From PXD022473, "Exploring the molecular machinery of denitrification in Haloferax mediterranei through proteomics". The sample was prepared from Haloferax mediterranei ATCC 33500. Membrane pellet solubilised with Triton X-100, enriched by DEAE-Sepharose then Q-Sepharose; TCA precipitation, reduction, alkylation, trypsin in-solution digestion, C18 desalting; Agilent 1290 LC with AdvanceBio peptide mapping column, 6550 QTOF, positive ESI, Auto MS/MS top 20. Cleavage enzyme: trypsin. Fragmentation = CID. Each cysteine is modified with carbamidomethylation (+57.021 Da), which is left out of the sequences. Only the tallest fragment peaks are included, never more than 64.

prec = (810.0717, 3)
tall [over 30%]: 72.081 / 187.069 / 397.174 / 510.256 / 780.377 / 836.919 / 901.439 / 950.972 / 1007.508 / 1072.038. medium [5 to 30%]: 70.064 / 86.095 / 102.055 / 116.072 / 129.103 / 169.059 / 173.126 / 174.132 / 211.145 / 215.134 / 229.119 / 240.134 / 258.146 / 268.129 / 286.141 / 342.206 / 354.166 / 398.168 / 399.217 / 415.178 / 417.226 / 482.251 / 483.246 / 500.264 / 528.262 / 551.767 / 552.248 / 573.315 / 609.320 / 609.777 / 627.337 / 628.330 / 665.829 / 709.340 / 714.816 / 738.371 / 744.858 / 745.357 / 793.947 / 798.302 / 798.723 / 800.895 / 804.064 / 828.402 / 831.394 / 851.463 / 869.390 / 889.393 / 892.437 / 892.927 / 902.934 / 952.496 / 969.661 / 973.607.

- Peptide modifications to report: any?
  Nope.

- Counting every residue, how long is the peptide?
  Its length is 23 residues.

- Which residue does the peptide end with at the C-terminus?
  Residue: arginine (R).

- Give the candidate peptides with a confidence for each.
  #1 EGVELVELAASLDRDEEGVGQGR - near certain

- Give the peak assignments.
  417.226 = y(4), 573.315 = y(6), 831.394 = y(8), 551.767 = y(10) 2+, 665.829 = y(12) 2+, 709.340 = y(13) 2+, 744.858 = y(14) 2+, 780.377 = y(15) 2+, 836.919 = y(16) 2+, 901.439 = y(17) 2+, 950.972 = y(18) 2+, 1007.508 = y(19) 2+, 1072.038 = y(20) 2+, 187.069 = b(2), 286.141 = b(3), 415.178 = b(4), 528.262 = b(5), 627.337 = b(6), 828.402 = y(16)-NH3 2+, 892.437 = y(17)-H2O 2+, 892.927 = y(17)-NH3 2+, 169.059 = b(2)-H2O, 268.129 = b(3)-H2O, 397.174 = b(4)-H2O, 510.256 = b(5)-H2O, 609.320 = b(6)-H2O, 738.371 = b(7)-H2O, 851.463 = b(8)-H2O, 102.055 = a(1), 258.146 = a(3), 804.064 = parent-H2O 3+, 229.119 = internal VE, 342.206 = internal VEL, 72.081 = V immonium, 86.095 = L/I immonium, 745.357 = y(14) 2+ M+1

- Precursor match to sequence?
  Since the calculated m/z is 810.0699, the error works out to +2.3 ppm.